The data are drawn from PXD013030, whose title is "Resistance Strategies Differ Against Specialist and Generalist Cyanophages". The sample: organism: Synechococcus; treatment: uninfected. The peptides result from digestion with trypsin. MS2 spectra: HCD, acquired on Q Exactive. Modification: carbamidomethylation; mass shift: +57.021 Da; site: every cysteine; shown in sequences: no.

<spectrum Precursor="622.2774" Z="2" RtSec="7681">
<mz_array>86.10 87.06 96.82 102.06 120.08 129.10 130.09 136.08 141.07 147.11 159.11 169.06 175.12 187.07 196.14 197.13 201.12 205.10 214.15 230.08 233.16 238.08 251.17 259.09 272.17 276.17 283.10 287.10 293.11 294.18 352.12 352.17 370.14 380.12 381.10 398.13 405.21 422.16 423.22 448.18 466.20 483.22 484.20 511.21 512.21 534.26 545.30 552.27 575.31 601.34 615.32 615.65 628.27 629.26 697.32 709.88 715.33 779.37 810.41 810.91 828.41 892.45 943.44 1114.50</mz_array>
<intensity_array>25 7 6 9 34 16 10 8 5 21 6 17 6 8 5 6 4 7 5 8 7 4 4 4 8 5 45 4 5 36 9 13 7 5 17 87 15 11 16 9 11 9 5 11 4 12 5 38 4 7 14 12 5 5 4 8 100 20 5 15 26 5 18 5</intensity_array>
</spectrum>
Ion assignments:
y1+ +K	147.11
y2+ +F	294.18
y3+ +E	423.22
y4+ +E	552.27
y5+ +Y	715.33
y6+ +L	828.41
y7+ +D	943.44
y9+ +GN	1114.50
b2+ +EG	187.07
y1-H2O+	129.10
y1-NH3+	130.09
y2-H2O+	276.17
y3-H2O+	405.21
y4-H2O+	534.26
y5-H2O+	697.32
y6-H2O+	810.41
b2-H2O+	169.06
b3-H2O+	283.10
b4-H2O+	398.13
b5-H2O+	511.21
a1+	102.06
internal ND	230.08
internal EE	259.09
internal GND	287.10
internal YE	293.11
internal YEE	422.16
immonium L/I	86.10
immonium N	87.06
immonium F	120.08
immonium Y	136.08
Candidate peptides: {"EGNDLYEEFK": "99%"}
Chemical formula: C55H78N12O21; Backbone bonds with an ion: 9 of 9; Order taken from the database: none